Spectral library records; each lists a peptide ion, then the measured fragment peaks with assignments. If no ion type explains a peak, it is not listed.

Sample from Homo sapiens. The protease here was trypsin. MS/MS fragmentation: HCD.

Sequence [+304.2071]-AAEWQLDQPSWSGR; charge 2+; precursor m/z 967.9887
112.087,3 <immonium R-NH3>
158.092,4 <y1-NH3>
159.091,11 <immonium W>
175.119,9 <y1>
232.140,4 <y2>
244.092,2 <int(DQ)>
302.145,3 <y3-NH3>
305.215,8 <tag ion>
315.145,3 <int(WQ)>
319.172,6 <y3>
348.258,8 <a1>
376.253,21 <b1>
447.289,12 <b2>
488.223,2 <y4-NH3>
505.251,4 <y4>
548.337,5 <a3>
576.332,25 <b3>
592.282,4 <y5>
671.320,2 <y6-H2O>
672.308,8 <y6-NH3>
689.335,27 <y6>
734.417,5 <a4>
762.410,11 <b4>
799.382,18 <y7-H2O>
800.368,28 <y7-NH3>
817.393,100 <y7>
862.474,3 <a5>
890.469,15 <b5>
915.394,3 <y8-NH3>
932.418,8 <y8>
958.979,2 <precursor-H2O^2>
959.475,3 <precursor-NH3^2>
1003.554,4 <b6>
1045.502,8 <y9>
1118.579,19 <b7>
1156.536,3 <y10-NH3>
1173.559,7 <y10>
1246.637,6 <b8>
1359.641,16 <y11>
1488.682,5 <y12>
1559.720,10 <y13>
Est. probability: 0.99

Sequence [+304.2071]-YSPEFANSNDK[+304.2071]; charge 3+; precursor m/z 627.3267
120.081,100 <immonium F>
202.082,9 <int(NS)>
227.102,14 <int(PE)>
305.215,24 <tag ion>
451.321,38 <y1>
468.280,15 <b1>
537.300,8 <b2-H2O>
555.310,48 <b2>
566.344,21 <y2>
680.391,10 <y3>
753.413,12 <a4>
767.425,13 <y4>
781.405,79 <b4>
864.443,6 <y5-NH3>
881.466,10 <y5>
928.475,12 <b5>
999.514,5 <b6>
Est. probability: 0.99